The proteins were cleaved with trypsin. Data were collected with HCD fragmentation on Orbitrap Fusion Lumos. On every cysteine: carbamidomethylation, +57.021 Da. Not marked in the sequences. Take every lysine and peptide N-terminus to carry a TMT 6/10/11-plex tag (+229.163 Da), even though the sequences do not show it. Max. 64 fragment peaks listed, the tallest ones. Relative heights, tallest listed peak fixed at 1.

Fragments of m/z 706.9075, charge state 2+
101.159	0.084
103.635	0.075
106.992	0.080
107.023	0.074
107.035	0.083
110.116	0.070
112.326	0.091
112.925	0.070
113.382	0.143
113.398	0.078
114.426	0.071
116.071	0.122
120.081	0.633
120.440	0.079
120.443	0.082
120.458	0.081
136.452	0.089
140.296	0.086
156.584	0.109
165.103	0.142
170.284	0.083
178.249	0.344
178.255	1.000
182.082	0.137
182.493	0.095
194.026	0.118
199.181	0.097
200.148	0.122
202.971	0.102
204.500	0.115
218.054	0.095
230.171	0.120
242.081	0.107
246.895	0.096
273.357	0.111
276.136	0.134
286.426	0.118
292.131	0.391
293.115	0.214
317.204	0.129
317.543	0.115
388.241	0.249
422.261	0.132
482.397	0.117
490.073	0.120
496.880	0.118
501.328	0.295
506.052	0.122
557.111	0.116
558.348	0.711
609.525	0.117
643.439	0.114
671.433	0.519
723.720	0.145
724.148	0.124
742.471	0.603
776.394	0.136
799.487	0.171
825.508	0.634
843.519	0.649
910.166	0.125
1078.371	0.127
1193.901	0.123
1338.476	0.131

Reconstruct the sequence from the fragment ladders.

A neutral mass of 1411.800 Da follows from the precursor at m/z 706.9075 with charge 2+.

b series (read from the N-terminus; start 1.007, a proton):
b1 317.204: +316.197 = S with the terminal +229.16
b2 388.241: +71.037 = A
b3 501.328: +113.087 = L/I
b4 558.348: +57.020 = G
b5 671.433: +113.085 = L/I
b6 742.471: +71.038 = A
b7 843.519: +101.048 = T
From the last b ion up to MH+ less water: 551.28 = a stretch of undetermined residues

Partial sequence: SALGLAT{551.28}. Read L as L or I.

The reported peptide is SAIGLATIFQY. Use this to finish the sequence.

IFQY accounts for the 551.28 gap (calc. 551.274).
Its calculated mass is 1411.791 Da, and the precursor gives 1411.800.

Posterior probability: 0.99
Marked peaks: 182.082 -> y1 | 317.204 -> b1 | 388.241 -> b2 | 501.328 -> b3 | 558.348 -> b4 | 671.433 -> b5 | 742.471 -> b6 | 843.519 -> b7 | 292.131 -> y2-H2O | 293.115 -> y2-NH3 | 825.508 -> b7-H2O | 643.439 -> a5 | 276.136 -> internal FQ | 120.081 -> immonium F | 230.171 -> whole tag